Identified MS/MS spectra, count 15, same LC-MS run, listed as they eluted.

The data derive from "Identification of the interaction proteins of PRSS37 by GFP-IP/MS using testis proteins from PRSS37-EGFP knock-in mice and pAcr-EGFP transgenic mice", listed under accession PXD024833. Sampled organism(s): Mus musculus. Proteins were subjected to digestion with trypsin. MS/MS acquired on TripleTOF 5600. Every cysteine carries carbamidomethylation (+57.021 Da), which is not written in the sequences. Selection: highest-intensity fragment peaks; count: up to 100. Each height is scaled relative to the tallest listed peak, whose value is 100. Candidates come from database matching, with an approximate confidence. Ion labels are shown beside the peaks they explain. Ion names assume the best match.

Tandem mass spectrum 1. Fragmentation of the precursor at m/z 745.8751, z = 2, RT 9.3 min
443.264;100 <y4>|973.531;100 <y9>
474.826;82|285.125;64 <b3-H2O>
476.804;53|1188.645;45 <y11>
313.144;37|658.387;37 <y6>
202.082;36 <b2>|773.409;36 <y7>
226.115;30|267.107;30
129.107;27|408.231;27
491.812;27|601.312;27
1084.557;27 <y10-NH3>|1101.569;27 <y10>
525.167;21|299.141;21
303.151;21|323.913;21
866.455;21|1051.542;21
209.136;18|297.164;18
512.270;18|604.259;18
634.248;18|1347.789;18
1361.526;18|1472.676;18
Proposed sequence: NSTSQSLDSKPQAK
Match probability: 99%
PTMs: none; Elemental formula: C60H103N19O25; Bond coverage: 7 of 13; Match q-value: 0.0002; Organism: Mus musculus

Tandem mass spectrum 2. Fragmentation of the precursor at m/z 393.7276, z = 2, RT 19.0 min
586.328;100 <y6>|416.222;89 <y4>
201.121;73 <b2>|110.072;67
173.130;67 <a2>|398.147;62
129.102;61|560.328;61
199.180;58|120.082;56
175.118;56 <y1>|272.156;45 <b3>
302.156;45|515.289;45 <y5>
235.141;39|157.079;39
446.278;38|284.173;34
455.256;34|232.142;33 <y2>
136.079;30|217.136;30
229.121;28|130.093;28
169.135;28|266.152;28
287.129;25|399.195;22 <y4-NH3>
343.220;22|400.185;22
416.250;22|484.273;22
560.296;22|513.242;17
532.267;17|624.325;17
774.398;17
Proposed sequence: SLAVPSGR
Match probability: 99%
PTMs: none; Elemental formula: C33H59N11O11; Bond coverage: 5 of 7; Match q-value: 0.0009; Organism: Mus musculus

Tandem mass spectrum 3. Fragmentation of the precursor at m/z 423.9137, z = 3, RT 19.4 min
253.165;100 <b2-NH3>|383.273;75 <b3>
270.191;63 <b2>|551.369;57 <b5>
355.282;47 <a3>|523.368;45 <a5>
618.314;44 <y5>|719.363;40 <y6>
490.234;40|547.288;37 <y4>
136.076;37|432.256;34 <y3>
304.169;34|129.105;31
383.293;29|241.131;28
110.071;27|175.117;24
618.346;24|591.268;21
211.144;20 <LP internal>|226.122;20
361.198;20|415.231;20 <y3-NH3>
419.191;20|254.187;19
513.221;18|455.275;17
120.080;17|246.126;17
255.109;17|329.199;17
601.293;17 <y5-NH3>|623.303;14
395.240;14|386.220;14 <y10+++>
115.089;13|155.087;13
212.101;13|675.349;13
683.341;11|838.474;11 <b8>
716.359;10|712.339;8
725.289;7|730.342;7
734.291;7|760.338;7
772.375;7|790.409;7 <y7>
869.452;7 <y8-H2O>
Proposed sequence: LRLPATADREK
Match probability: 99%
PTMs: none; Elemental formula: C54H96N18O17; Bond coverage: 8 of 10; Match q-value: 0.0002; Organism: Mus musculus

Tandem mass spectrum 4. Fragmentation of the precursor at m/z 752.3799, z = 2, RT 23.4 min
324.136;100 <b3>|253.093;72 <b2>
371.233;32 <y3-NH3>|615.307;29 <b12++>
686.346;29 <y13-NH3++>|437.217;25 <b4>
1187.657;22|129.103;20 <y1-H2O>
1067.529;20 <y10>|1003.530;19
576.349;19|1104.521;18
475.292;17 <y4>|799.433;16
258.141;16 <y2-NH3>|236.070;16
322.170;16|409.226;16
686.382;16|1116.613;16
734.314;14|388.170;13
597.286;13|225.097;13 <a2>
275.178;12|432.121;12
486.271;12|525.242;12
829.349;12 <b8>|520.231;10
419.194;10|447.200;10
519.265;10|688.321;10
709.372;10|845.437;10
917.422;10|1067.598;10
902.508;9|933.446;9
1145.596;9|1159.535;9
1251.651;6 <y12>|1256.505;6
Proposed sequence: DHAITSGM[+15.9949]VTSLQK
Match probability: 90%
PTMs: oxidation on M8; Elemental formula: C62H106N18O23S; Bond coverage: 6 of 13; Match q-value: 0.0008; Organism: Mus musculus

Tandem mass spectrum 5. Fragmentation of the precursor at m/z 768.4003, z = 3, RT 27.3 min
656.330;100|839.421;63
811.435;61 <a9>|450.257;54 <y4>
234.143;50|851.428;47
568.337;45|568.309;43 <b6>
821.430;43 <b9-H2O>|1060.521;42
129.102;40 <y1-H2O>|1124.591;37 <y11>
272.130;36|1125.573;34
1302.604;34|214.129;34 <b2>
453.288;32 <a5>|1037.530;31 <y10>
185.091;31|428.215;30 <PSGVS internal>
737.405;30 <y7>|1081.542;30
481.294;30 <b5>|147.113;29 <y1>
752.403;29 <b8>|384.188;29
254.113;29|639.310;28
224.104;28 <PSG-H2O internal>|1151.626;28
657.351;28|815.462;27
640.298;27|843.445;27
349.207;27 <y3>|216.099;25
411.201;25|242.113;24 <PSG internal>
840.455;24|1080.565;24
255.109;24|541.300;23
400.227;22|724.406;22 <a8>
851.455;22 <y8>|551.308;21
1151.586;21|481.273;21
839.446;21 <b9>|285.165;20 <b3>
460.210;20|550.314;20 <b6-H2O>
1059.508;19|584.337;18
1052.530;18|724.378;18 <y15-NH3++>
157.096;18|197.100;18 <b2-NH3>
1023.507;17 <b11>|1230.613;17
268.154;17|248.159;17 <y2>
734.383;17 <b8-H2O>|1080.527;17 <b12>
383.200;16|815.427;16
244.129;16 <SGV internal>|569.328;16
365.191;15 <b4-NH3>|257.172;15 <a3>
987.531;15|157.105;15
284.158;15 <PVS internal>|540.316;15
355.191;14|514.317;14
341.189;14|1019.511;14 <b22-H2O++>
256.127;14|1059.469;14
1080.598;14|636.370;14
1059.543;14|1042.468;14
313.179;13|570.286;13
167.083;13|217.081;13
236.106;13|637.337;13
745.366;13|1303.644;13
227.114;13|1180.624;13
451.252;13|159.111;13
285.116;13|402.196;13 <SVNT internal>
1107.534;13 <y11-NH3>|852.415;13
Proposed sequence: GRAPVSPSSPSGVSSVNTSVTTTK
Match probability: 99%
PTMs: none; Elemental formula: C95H163N29O37; Bond coverage: 16 of 23; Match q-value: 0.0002; Organism: Mus musculus

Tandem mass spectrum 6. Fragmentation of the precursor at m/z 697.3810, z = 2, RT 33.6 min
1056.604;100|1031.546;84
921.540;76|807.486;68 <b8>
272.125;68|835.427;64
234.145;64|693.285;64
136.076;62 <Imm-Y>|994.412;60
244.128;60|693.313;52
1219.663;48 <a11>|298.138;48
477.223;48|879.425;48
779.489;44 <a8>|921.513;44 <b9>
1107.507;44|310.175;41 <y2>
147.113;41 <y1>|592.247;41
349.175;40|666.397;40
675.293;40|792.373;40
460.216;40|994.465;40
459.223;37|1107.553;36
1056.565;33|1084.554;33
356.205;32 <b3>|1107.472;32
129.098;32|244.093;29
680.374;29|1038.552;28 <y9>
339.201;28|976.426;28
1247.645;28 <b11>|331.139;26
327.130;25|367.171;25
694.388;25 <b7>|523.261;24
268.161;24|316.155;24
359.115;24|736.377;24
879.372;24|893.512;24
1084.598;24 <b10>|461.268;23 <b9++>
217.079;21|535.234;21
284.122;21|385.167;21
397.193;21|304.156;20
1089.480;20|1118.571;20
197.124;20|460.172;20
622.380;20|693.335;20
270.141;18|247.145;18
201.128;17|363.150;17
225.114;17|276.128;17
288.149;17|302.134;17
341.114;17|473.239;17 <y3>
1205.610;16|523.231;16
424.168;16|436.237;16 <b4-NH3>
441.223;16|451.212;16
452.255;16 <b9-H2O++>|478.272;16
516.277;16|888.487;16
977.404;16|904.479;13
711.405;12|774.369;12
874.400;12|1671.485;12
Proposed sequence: AQRPGLALNYYK
Match probability: 99%
PTMs: none; Elemental formula: C64H100N18O17; Bond coverage: 6 of 11; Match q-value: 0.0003; Organism: Mus musculus

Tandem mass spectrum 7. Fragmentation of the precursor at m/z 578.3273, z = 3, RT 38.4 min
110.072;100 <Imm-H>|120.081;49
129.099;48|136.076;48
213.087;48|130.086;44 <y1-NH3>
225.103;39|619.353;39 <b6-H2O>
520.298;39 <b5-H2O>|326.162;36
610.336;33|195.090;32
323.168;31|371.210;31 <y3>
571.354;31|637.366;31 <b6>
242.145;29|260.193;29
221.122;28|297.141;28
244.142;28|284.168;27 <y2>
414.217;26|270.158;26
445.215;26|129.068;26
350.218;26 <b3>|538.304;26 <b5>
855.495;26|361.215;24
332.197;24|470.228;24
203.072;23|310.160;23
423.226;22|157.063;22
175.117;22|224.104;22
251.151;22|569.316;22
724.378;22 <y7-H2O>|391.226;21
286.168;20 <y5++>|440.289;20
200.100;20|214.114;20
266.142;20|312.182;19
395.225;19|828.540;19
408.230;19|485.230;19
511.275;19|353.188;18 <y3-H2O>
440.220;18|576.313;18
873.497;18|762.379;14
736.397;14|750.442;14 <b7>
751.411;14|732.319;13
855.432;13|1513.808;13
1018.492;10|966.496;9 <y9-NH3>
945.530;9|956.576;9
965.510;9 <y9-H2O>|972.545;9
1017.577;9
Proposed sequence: LVHSTVIQLGNSLSHK
Match probability: 90%
PTMs: none; Elemental formula: C76H129N23O23; Bond coverage: 7 of 15; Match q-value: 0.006; Organism: Mus musculus

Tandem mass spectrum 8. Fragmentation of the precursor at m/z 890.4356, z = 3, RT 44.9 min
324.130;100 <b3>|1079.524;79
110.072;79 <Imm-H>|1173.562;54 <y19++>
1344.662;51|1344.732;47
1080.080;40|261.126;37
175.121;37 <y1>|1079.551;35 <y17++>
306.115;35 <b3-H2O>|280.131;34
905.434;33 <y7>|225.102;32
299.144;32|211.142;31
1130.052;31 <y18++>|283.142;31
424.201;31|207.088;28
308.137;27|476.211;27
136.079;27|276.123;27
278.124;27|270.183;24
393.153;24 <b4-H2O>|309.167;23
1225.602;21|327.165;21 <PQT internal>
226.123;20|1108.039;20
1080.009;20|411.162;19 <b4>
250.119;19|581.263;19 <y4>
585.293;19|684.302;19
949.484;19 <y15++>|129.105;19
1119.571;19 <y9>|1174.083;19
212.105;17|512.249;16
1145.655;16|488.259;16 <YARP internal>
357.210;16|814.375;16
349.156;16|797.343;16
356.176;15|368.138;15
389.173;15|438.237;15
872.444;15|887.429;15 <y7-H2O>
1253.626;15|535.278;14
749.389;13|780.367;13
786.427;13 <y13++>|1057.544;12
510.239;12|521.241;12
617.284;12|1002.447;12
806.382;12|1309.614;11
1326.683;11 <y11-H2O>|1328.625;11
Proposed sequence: DAHSTPYYYARPQTLPLNYQDR
Match probability: 90%
PTMs: none; Elemental formula: C120H173N33O37; Bond coverage: 9 of 21; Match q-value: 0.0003; Organism: Mus musculus

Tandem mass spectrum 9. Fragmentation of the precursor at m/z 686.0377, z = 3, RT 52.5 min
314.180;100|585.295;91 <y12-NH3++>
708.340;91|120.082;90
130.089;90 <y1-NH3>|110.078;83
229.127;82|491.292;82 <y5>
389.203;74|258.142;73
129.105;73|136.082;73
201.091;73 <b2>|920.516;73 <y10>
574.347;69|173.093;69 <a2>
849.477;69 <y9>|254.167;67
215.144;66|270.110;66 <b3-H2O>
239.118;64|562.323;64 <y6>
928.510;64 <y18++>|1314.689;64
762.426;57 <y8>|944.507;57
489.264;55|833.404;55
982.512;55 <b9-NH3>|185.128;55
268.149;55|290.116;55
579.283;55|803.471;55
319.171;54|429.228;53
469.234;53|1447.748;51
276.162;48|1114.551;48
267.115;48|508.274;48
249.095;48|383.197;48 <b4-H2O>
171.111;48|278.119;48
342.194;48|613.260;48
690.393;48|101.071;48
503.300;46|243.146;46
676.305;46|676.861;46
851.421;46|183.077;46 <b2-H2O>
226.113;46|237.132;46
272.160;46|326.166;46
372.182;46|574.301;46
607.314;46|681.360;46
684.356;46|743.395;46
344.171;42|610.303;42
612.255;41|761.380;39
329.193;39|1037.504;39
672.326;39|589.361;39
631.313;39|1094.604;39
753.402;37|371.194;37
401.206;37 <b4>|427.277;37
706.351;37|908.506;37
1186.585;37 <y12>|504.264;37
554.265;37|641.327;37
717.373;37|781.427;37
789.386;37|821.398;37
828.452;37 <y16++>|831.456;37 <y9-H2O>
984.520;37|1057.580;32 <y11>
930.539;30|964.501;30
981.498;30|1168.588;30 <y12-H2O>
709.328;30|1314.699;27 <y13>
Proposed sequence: EASLLDIKEHASSLASSGLK
Match probability: 90%
PTMs: none; Elemental formula: C88H150N24O32; Bond coverage: 10 of 19; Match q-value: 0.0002; Organism: Mus musculus

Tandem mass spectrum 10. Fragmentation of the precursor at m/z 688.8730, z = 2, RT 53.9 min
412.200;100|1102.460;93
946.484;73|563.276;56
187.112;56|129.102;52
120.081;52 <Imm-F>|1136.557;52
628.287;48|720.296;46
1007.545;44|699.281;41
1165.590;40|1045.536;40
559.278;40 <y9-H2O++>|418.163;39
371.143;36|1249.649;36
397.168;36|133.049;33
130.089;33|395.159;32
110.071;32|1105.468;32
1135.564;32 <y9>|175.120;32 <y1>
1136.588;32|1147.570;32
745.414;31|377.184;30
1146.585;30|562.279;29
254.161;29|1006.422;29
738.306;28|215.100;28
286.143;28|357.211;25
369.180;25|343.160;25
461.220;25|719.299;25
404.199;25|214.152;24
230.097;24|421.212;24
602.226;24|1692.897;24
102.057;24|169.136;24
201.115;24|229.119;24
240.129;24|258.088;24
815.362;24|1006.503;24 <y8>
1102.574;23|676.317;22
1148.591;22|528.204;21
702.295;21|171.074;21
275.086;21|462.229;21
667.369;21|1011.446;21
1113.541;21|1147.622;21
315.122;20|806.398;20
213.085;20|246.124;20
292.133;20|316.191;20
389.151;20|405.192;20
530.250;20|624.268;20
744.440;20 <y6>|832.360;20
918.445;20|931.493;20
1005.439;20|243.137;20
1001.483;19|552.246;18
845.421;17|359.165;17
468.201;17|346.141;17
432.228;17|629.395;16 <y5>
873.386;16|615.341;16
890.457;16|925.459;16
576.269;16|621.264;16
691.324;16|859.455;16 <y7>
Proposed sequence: KIEFDDLEVIR
Match probability: 90%
PTMs: none; Elemental formula: C62H101N15O20; Bond coverage: 6 of 10; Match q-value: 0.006; Organism: Mus musculus

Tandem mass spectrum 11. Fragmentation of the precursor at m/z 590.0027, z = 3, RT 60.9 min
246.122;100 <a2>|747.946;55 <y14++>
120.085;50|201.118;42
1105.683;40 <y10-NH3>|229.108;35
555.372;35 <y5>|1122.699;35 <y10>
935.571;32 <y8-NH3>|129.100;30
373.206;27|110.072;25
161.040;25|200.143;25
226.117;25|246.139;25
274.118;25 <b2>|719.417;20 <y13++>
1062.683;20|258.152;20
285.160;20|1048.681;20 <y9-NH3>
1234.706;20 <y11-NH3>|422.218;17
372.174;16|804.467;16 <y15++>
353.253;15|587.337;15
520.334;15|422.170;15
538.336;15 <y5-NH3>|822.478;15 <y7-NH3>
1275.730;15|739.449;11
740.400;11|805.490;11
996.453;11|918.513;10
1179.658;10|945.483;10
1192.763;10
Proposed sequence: CLGSVEGLLQRPGLLR
Match probability: 90%
PTMs: only the fixed ones; Elemental formula: C76H134N24O22S; Bond coverage: 5 of 15; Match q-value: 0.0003; Organism: Mus musculus

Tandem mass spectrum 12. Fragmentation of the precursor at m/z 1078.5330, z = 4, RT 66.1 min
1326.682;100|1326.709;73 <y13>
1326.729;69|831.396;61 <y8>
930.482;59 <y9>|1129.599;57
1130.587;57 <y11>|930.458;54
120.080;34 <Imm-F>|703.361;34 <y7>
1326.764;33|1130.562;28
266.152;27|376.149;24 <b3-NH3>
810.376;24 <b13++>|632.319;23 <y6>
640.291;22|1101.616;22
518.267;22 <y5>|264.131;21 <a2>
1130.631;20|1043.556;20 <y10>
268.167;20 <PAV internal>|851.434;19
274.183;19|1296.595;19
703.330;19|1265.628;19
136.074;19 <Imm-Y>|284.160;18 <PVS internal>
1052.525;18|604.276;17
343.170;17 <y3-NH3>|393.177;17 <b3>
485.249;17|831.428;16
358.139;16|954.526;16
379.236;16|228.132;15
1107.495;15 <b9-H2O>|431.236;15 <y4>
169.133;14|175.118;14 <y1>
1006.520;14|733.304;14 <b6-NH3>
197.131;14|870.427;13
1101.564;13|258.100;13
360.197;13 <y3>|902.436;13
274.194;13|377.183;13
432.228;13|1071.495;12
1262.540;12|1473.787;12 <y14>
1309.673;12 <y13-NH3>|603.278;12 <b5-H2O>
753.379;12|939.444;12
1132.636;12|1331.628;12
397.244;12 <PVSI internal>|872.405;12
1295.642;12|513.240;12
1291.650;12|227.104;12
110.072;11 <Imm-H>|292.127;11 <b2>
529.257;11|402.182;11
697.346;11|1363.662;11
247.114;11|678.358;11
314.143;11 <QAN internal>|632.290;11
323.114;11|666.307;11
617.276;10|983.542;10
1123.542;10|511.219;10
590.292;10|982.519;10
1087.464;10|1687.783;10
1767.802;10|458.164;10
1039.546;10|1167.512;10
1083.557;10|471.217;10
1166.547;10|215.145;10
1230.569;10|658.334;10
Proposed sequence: QYTLDEFLDKNDHSLAPAVFASSSNSFPVSIVQANSAGQR
Match probability: 90%
PTMs: none; Elemental formula: C189H288N52O64; Bond coverage: 15 of 39; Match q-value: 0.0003; Organism: Mus musculus

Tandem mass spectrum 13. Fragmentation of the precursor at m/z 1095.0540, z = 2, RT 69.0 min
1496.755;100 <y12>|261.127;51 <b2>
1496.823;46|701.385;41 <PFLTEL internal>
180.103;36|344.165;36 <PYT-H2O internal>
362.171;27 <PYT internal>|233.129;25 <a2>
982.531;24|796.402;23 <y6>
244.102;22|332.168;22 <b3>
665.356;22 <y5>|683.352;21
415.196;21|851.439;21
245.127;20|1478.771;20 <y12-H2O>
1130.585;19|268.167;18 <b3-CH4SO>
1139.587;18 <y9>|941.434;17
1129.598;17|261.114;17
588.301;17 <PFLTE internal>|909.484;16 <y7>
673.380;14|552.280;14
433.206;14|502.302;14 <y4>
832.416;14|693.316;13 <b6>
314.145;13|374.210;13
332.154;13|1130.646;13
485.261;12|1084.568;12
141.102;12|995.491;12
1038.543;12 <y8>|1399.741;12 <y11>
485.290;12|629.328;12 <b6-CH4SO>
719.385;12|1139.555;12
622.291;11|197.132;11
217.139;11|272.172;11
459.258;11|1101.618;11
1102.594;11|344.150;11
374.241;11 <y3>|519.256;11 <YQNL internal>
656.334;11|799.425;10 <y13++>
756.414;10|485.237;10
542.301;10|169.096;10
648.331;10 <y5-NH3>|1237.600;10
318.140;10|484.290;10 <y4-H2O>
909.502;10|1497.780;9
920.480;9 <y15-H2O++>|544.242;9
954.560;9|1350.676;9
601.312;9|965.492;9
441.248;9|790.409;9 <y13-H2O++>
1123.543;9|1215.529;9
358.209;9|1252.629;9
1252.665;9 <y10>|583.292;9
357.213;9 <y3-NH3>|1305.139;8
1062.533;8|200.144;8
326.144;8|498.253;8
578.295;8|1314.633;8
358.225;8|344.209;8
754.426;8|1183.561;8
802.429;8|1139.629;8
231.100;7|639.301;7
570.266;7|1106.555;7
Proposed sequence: LM[+15.9949]APYTPFLTELMYQNLK
Match probability: 99%
PTMs: oxidation on M2; Elemental formula: C102H157N21O28S2; Bond coverage: 13 of 17; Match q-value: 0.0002; Organism: Mus musculus

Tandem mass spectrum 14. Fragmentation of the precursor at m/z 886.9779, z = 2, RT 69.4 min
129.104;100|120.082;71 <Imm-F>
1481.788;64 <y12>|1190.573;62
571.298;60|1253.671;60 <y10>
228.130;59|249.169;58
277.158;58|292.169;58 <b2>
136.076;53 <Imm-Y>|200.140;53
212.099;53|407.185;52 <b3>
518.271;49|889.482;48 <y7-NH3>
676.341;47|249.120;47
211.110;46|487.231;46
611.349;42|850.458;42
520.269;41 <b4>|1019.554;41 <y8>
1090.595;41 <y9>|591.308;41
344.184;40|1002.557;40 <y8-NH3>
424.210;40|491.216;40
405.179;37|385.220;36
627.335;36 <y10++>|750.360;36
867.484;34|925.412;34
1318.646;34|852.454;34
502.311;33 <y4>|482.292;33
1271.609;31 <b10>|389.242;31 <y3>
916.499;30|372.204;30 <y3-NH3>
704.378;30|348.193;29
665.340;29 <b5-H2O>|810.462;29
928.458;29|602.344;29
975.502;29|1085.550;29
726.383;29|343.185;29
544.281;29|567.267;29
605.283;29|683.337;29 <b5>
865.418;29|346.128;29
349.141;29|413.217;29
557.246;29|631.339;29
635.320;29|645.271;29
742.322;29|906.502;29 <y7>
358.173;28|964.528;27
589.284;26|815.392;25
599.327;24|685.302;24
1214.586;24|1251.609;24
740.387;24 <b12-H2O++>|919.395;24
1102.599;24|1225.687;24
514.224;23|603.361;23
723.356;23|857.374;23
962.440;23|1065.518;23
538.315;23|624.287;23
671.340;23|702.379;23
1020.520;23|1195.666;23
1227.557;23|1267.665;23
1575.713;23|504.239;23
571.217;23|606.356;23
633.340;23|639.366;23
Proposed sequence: YKDLYALFEQILEK
Match probability: 99%
PTMs: none; Elemental formula: C85H129N17O24; Bond coverage: 8 of 13; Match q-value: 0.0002; Organism: Mus musculus

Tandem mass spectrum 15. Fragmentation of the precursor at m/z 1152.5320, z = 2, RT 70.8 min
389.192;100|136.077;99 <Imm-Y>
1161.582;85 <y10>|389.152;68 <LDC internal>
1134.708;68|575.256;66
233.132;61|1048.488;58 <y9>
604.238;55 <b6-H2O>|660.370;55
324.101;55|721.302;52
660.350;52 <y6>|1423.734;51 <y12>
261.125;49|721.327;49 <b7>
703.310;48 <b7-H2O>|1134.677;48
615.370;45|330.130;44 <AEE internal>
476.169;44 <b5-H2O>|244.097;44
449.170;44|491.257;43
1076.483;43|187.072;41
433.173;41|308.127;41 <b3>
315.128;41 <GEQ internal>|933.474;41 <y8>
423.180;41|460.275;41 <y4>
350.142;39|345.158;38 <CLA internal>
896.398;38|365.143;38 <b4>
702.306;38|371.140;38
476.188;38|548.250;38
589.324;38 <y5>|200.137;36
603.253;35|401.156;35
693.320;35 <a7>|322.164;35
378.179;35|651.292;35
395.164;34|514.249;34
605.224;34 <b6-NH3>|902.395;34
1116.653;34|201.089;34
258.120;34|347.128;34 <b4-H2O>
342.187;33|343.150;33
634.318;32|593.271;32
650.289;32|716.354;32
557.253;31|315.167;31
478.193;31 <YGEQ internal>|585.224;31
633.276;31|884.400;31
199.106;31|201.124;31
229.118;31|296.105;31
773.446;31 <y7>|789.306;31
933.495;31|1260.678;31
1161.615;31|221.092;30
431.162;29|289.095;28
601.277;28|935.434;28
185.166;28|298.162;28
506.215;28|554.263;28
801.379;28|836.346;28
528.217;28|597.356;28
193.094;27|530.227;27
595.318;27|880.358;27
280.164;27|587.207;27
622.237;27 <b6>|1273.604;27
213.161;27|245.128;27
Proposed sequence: SGYGEQVCYVLDCLAEEALK
Match probability: 99%
PTMs: only the fixed ones; Elemental formula: C99H154N24O35S2; Bond coverage: 12 of 19; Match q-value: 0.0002; Organism: Mus musculus